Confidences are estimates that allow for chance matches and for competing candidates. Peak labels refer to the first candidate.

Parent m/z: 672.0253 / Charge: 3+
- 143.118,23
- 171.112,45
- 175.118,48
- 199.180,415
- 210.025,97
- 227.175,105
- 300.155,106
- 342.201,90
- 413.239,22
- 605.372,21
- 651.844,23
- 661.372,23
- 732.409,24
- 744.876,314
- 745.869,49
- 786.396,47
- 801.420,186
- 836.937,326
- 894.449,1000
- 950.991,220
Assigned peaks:
175.12 → y1
199.18 → a2
227.18 → b2
300.16 → int LDA
342.20 → b3
413.24 → b4
651.84 → y11++
661.37 → y5
732.41 → y6
744.88 → y13++
801.42 → y14++
836.94 → y15++
894.45 → y16++
950.99 → y17++
Best candidate: ILDAIADRDGELAELLMR
Probability correct: 0.99
Runners-up: none found
PTMs: none | Elemental formula: C86H148N24O29S | Matched intensity: 91% | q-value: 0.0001 | From protein: GntR family transcriptional regulator (PP_2333, Q88KF7) | Organism: Pseudomonas putida

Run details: Sample: Pseudomonas putida KT2440. Sample conditions: strain: PaW85 (KT2440 isogenic); material: whole cells; genotype: truA deletion; medium: M9 glucose + casamino acids; time: mid-log phase. Protease for the digest: trypsin. The spectra were recorded on LTQ Orbitrap XL.